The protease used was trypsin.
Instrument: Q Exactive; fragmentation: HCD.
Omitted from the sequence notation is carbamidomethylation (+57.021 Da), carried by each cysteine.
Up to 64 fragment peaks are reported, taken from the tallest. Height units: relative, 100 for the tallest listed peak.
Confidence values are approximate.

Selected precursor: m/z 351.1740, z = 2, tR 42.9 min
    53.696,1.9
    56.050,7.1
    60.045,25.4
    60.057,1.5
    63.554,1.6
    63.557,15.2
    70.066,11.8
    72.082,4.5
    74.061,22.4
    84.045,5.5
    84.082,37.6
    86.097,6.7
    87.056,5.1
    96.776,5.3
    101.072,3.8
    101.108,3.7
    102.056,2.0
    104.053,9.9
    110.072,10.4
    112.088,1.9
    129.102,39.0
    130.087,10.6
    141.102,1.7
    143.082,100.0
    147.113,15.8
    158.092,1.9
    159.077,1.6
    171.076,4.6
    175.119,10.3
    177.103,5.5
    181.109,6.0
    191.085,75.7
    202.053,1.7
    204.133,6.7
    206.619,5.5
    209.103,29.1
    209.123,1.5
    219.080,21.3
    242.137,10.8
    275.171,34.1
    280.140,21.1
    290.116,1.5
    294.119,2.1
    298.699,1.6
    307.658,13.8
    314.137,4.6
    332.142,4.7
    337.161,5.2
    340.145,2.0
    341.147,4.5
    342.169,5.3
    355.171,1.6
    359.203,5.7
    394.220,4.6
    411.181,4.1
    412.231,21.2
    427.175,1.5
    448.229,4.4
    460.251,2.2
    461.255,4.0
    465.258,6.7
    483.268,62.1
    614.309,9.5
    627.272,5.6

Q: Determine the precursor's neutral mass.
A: 700.333 Da. Working: subtract the proton mass 1.00728 from the m/z, then multiply by 2.

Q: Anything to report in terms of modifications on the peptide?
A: None.

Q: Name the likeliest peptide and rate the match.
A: SMAHAGK
Confidence: 99%

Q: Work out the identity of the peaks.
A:
a1	60.045
immonium K-NH3	84.082
immonium K	101.108
immonium M	104.053
immonium H	110.072
y1-H2O	129.102
y1-NH3	130.087
y1	147.113
int AH-CO	181.109
a2	191.085
y2	204.133
y4 2+	206.619
int AH	209.103
b2	219.080
y5 2+	242.137
y3	275.171
int AHA	280.140
b3	290.116
y6 2+	307.658
int AHAG	337.161
int MAH	340.145
prec-H2O 2+	342.169
y4-H2O	394.220
int MAHA	411.181
y4	412.231
b4	427.175
y5	483.268
y6	614.309